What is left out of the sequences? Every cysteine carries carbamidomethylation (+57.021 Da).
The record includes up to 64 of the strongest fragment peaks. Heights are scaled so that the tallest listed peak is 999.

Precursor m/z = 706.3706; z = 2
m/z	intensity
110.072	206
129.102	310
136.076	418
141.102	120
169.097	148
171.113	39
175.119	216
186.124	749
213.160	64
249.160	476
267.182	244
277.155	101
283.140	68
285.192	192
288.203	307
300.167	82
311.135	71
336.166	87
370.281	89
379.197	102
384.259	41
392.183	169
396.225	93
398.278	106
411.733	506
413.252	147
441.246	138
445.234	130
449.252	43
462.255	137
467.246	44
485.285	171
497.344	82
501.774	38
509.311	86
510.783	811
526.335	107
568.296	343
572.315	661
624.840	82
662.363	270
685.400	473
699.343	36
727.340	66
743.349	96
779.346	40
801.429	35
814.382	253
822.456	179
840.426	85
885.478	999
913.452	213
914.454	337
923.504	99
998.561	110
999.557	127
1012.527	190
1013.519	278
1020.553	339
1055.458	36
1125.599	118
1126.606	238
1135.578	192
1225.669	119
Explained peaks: 175.119 -> y1, 485.285 -> y4, 572.315 -> y5, 685.400 -> y6, 822.456 -> y7, 411.733 -> y7²⁺, 923.504 -> y8, 462.255 -> y8²⁺, 1020.553 -> y9, 510.783 -> y9²⁺, 1135.578 -> y10, 568.296 -> y10²⁺, 624.840 -> y11²⁺, 277.155 -> b2, 392.183 -> b3, 727.340 -> b6, 840.426 -> b7, 501.774 -> y9-H2O²⁺, 249.160 -> a2, 699.343 -> a6, 336.166 -> PTH internal, 449.252 -> PTHI internal, 110.072 -> Imm-H, 136.076 -> Imm-Y
Call: YIDPTHISPNVR
Certainty: almost certain, 99%
Calculated mass: 1410.7256 Da | Precursor mass error: +0.8 ppm | Share of listed intensity explained: 46% | Species: Nematostella vectensis | Observed mass: 1410.727 Da | Residues the ladder does not order: P9-V11

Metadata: Taxon: Nematostella vectensis. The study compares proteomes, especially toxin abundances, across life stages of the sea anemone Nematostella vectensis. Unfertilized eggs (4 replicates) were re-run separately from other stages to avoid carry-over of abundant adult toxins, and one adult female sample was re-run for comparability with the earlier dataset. The protease here was trypsin. Fragmentation: HCD; instrument: Q Exactive.